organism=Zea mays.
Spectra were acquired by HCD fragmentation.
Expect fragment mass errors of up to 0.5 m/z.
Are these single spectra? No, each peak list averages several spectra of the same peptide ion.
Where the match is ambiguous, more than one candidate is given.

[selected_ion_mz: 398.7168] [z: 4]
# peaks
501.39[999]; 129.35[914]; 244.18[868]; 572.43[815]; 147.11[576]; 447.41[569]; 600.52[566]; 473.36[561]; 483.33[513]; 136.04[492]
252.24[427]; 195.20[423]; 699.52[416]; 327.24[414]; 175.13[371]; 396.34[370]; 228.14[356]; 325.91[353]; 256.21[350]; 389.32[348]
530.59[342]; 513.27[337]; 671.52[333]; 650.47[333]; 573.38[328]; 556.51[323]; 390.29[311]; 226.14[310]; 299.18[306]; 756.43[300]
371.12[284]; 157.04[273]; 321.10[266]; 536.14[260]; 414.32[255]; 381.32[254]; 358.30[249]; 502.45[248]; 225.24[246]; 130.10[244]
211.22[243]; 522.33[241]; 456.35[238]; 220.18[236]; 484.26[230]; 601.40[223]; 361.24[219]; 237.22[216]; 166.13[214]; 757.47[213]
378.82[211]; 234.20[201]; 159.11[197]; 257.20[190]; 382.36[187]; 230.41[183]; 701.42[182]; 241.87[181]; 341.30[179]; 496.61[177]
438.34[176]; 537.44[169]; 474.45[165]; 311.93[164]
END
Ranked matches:
1. RVASSVVHGGHFNPK (99%)
Formula: C70H110N24O19
Monoisotopic mass: 1590.8379 Da
Explained intensity: 33%
Backbone bonds with an ion: 9 of 14
Peak labels: [(147.11, "y1"), (228.14, "a2"), (244.18, "y2"), (256.21, "b2"), (327.24, "b3"), (358.30, "y3"), (378.82, "y7^2"), (396.34, "b4-H2O"), (414.32, "b4"), (438.34, "b9-H2O^2 or y8-H2O^2"), (447.41, "y8^2 or b9^2"), (501.39, "b5"), (502.45, "b5 iso1"), (600.52, "b6"), (601.40, "b6 iso1"), (699.52, "b7 or y6"), (756.43, "y7")]